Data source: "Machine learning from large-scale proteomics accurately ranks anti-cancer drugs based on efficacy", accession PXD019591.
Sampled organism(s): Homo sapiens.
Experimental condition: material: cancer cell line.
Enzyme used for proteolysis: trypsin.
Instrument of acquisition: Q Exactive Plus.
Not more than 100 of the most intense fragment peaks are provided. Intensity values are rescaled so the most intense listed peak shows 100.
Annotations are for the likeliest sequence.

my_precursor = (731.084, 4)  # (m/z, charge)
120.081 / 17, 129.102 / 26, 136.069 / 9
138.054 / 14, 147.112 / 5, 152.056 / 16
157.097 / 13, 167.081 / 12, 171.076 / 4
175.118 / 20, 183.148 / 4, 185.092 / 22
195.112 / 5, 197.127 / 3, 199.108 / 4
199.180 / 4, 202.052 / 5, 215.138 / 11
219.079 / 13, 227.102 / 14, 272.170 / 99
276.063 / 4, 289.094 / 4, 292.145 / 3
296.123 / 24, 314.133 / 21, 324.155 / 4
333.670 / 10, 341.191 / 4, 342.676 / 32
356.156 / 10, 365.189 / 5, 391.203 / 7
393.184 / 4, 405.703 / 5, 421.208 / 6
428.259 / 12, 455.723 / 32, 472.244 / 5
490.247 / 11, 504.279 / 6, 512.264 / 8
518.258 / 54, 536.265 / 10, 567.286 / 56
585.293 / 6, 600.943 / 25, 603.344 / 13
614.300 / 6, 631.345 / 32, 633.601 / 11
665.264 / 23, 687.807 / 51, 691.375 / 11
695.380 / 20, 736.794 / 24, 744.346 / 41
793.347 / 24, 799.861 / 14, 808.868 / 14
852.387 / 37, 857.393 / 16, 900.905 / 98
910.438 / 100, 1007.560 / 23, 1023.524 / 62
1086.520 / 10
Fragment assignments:
* 175.12 = y1 +R
* 272.17 = y2 +P
* 665.26 = y5 +PES(+79.97)
* 736.79 = y12++
* 633.60 = y16+++
* 199.11 = b2 +TP
* 393.18 = b4 +GH
* 342.68 = b7++ +PPP
* 391.20 = b8++ +P
* 910.44 = b9 +E
* 455.72 = b9++
* 1023.52 = b10 +I
* 512.26 = b10++
* 341.19 = y3-H3PO4
* 567.29 = y5-H3PO4
* 695.38 = y6-H3PO4
* 1086.52 = y9-H3PO4
* 687.81 = y12-H3PO4++
* 744.35 = y13-H3PO4++
* 808.87 = y14-H3PO4++
* 852.39 = y15-H3PO4++
* 900.91 = y16-H3PO4++
* 333.67 = b7-H2O++
* 365.19 = a4
* 157.10 = internal PS-CO
* 167.08 = internal PS-H2O
* 185.09 = internal PS
* 195.11 = internal PP
* 227.10 = internal PE
* 276.06 = internal C(+57.02)D
* 289.09 = internal GAC(+57.02)
* 296.12 = internal PSE-H2O
* 314.13 = internal PSE
* 324.16 = internal PPE
* 421.21 = internal PPPE
* 518.26 = internal PPPPE
* 631.35 = internal PPPPEI
* 120.08 = imm. F
Proposed peptides:
1) TPGHPPPPEIPSELGAC(+57.02)DFEKPES(+79.97)PR: 99%
Molecular formula: C125H190N33O44PS
Calculated mass: 2920.3103 Da
Source protein: Golgi-specific brefeldin A-resistance guanine nucleotide exchange factor 1 (GBF1, Q92538)
Order taken from the database: T1-P2, G3-H4, P11-L14, G15-K21, P22-S24